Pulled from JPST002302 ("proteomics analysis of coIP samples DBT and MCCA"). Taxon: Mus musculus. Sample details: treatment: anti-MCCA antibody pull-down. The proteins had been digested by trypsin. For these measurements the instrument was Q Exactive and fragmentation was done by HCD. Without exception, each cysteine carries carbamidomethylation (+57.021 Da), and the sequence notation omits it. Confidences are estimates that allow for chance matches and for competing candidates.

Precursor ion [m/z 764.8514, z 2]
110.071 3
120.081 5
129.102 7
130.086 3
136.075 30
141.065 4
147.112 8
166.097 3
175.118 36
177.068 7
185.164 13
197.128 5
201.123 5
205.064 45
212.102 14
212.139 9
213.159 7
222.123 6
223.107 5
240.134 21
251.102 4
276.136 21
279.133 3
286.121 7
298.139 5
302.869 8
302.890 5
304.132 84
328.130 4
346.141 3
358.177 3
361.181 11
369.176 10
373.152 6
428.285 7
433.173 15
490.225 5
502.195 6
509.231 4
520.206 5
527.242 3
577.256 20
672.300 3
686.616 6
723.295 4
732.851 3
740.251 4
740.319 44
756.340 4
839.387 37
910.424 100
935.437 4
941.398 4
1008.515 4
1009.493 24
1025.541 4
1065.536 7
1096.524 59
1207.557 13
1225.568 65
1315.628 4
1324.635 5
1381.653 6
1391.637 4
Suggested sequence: M[Oxidation]GVQ[Deamidated]SVAVYSEADR (0.99)
Mods: oxidation on M1 and deamidation on Q4 | Formula: C63H101N17O25S | Explained intensity: 80% | Protein match: Methylcrotonoyl-CoA carboxylase subunit alpha, mitochondrial (Mccc1, Q99MR8) | Organism: Mus musculus | Measured neutral mass: 1527.688 Da
Peak labels:
136.08 → immonium Y
141.07 → b2-CH4SO
175.12 → y1
177.07 → a2
205.06 → b2
223.11 → internal-YS-CO
240.13 → b3-CH4SO
251.10 → internal-YS
276.14 → a3
286.12 → b3-H2O
304.13 → b3
361.18 → y3
369.18 → b4-CH4SO
433.17 → b4
490.23 → y4
502.20 → b5-H2O
520.21 → b5
577.26 → y5
672.30 → b7-H2O
723.30 → y6-NH3
732.85 → precursor-CH4SO 2+
740.32 → y6
756.34 → precursor-NH3 2+
839.39 → y7
910.42 → y8
1009.49 → y9
1096.52 → y10
1207.56 → y11-H2O
1225.57 → y11
1324.64 → y12
1381.65 → y13